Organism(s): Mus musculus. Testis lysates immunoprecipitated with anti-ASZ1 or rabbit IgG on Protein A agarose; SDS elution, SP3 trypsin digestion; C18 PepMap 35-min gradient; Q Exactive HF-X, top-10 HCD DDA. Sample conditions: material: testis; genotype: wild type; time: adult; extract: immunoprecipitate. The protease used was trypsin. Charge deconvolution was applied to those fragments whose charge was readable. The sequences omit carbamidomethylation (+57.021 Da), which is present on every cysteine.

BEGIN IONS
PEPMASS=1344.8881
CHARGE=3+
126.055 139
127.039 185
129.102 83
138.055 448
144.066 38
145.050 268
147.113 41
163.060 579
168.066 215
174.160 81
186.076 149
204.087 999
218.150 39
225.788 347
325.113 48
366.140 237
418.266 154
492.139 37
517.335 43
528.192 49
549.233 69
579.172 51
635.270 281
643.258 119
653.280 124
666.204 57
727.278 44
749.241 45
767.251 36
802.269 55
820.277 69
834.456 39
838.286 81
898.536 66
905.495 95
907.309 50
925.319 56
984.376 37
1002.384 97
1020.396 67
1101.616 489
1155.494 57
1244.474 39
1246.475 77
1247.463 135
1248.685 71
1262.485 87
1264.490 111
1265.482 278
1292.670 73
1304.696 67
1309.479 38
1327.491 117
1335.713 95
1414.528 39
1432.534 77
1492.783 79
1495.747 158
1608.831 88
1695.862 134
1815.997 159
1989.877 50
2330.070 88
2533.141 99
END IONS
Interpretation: TDCDSSTASLCSFPVAN[Glycan:HexNAc2Hex8]VSLAK [strong]
PTMs: an N-glycan of composition HexNAc2Hex8 on N17
Chemical formula: C160H262N28O87S2
Calculated mass: 4031.6380 Da
Precursor mass error: +1.1 ppm
Bond coverage: 12 of 21
Measured neutral mass: 4031.642 Da
Stretches of unproven order: T1-D4, C11-F13, P14-N17, S19-L20
Ion assignments:
| m/z | ion |
|---|---|
| 147.11 | y1 |
| 218.15 | y2 |
| 418.27 | y4 |
| 517.34 | y5 |
| 898.54 | y9 |
| 1292.67 | y12 |
| 1492.78 | y14 |
| 492.14 | b4 |
| 579.17 | b5 |
| 666.20 | b6 |
| 767.25 | b7 |
| 838.29 | b8 |
| 925.32 | b9 |
| 1432.53 | b13 |
| 129.10 | y1-H2O |
| 749.24 | b7-H2O |
| 820.28 | b8-H2O |
| 907.31 | b9-H2O |
| 1020.40 | b10-H2O |
| 1414.53 | b13-H2O |
| 138.06 | HexNAc fragment oxonium |
| 144.07 | HexNAc fragment oxonium |
| 168.07 | HexNAc-2H2O oxonium |
| 186.08 | HexNAc-H2O oxonium |
| 204.09 | HexNAc oxonium |
| 366.14 | HexHexNAc oxonium |
| 528.19 | Hex2HexNAc oxonium |
| 2330.07 | Y0 |
| 2533.14 | Y1 |